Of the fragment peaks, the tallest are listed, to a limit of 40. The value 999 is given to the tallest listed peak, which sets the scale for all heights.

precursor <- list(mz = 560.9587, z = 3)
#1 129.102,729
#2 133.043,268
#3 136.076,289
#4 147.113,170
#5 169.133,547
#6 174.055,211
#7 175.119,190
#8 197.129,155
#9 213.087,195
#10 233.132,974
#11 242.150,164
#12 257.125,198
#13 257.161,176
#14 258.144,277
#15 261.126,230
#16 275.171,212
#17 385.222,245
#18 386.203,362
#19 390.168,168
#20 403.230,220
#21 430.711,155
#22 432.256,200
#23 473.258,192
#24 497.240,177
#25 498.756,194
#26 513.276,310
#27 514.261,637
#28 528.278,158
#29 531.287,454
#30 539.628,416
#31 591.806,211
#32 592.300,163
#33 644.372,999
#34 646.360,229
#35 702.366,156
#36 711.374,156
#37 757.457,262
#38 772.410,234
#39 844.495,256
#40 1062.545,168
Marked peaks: y1-18 (129.102) | y1 (147.113) | b2-64 (197.129) | a2 (233.132) | int LQ (242.150) | int QQ (257.125) | y2-18 (257.161) | y2-17 (258.144) | b2 (261.126) | y2 (275.171) | y3-18 (385.222) | y3-17 (386.203) | b3 (390.168) | y3 (403.230) | y4-18 (513.276) | y4-17 (514.261) | y4 (531.287) | prec-64(3+) (539.628) | y5 (644.372) | y10(2+) (646.360) | y11-17(2+) (702.366) | y6 (757.457) | y7 (844.495)
Peptide: M(+15.99)LETKW(+31.99)SLLQQQK
Confidence in the match: 90%
PTMs: oxidation on M1 and dioxidation on W6 | Explained intensity: 68% | Protein: Keratin, type II cytoskeletal 8 (KRT8, P05787) | Protein positions: 118-130

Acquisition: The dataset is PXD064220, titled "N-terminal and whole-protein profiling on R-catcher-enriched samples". This sample is of Homo sapiens origin. Sample conditions: material: cell line lysate, R-catcher-enriched proteins; treatment: R-catcher pull-down (N-terminal arginylation binder); extract: whole-protein tryptic digest, high-pH RPLC fractionated; fraction: high-pH fraction 07. Digestion was done with trypsin. The instrument was Q Exactive, and the fragmentation method was HCD.